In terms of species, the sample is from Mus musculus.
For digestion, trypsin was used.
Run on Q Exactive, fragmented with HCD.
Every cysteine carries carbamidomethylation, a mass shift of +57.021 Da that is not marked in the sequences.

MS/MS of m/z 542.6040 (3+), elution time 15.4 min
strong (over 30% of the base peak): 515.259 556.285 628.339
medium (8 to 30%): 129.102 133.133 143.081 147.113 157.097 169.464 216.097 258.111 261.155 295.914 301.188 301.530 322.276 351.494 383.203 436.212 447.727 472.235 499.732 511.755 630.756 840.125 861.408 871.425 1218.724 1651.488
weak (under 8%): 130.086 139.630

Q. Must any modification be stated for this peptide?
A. No modifications to list.

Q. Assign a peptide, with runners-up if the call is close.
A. SRGVDLHEQSQQNK [almost certain, 99%]

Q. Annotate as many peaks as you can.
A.
- y_1, 147.113
- y_2, 261.155
- y_7, 861.408
- y_8^2+, 499.732
- y_9^2+, 556.285
- b_5, 515.259
- b_6, 628.339
- b_7^2+, 383.203
- b_8^2+, 447.727
- b_9^2+, 511.755
- y_1-H2O, 129.102
- y_1-NH3, 130.086
- int. GV, 157.097
- int. QS, 216.097
- int. EQ, 258.111

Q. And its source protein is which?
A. Ras-related protein Rab-5B (Rab5b, P61021), residues 196 to 209.

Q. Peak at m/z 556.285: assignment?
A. m/z 556.285 corresponds to y_9^2+, i.e. the last 9 residues (LHEQSQQNK), charge 2+.

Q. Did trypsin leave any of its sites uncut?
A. Total missed: 1 (after R2).

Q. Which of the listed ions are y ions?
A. y1, y2, y7, y8 and y9.